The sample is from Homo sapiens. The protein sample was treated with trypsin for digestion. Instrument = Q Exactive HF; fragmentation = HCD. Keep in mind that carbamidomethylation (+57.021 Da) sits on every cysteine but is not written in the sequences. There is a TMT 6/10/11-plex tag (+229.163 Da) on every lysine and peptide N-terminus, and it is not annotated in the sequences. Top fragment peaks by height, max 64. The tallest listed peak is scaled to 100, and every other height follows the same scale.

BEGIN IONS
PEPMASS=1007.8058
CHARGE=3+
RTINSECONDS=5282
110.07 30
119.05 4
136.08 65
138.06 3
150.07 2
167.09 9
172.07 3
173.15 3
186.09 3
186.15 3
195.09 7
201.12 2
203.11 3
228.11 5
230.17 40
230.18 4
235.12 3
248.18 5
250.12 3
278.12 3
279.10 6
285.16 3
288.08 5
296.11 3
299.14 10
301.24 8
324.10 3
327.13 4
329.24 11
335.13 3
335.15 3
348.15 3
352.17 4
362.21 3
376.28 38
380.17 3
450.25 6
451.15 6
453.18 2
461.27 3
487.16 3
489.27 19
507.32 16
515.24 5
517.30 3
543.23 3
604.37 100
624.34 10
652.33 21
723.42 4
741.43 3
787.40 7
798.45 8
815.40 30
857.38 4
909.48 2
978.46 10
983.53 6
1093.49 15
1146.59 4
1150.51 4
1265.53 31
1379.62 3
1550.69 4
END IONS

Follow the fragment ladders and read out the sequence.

A precursor at m/z 1007.8058 with charge 3+ means a neutral mass of 3020.396 Da.

y ladder from the C-terminus, baseline water + proton = 19.018:
y1 376.28: +357.26 = K(+229.16)
y2 507.32: +131.04 = M
y3 604.37: +97.05 = P
y4 741.43: +137.06 = H
y5 798.45: +57.02 = G
y7 983.53: +185.08 = tentatively A + N, or G + Q, order unknown
y8 1146.59: +163.06 = Y
Remainder from the last y ion to MH+: 1874.81 = a stretch of undetermined residues

b ions, from the N-terminus, starting at a proton (1.007):
b1 329.24: +328.23 = V with the terminal +229.16
b2 489.27: +160.03 = C(+57.02)
b3 652.33: +163.06 = Y
b4 815.40: +163.07 = Y
b5 978.46: +163.06 = Y
b6 1093.49: +115.03 = D
b7 1150.51: +57.02 = G
b8 1265.53: +115.02 = D

The complement of y 1146.59 lies 610.29 from b 1265.53: a stretch of undetermined residues

So far the sequence reads VCYYYDGD[610.29]Y[185.08]GHPMK, with masses in place of the unread parts.

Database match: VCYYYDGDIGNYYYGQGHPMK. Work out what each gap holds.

IGNYY accounts for the 610.29 gap (calc. 610.275).
GQ accounts for the 185.08 gap (calc. 185.080).
Whole peptide: calculated 3020.388 Da, measured 3020.396.

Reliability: 0.99
Fragment annotation: immonium H 110.07 | immonium Y 136.08 | int GH-CO 167.09 | int GN 172.07 | int GQ 186.09 | int GH 195.09 | whole tag 230.17 | int HP 235.12 | int YD 279.10 | int IGN 285.16 | int DGD 288.08 | int CY-CO 296.11 | int YY-CO 299.14 | a1 301.24 | int CY 324.10 | int YY 327.13 | b1 329.24 | int GNY 335.13 | y1 376.28 | int GQGH 380.17 | int YDGD 451.15 | a2 461.27 | int CYY 487.16 | b2 489.27 | y2 507.32 | y3 604.37 | a3 624.34 | b3 652.33 | y4-H2O 723.42 | y4 741.43 | a4 787.40 | y5 798.45 | b4 815.40 | y6-NH3 909.48 | b5 978.46 | y7 983.53 | b6 1093.49 | y8 1146.59 | b7 1150.51 | b8 1265.53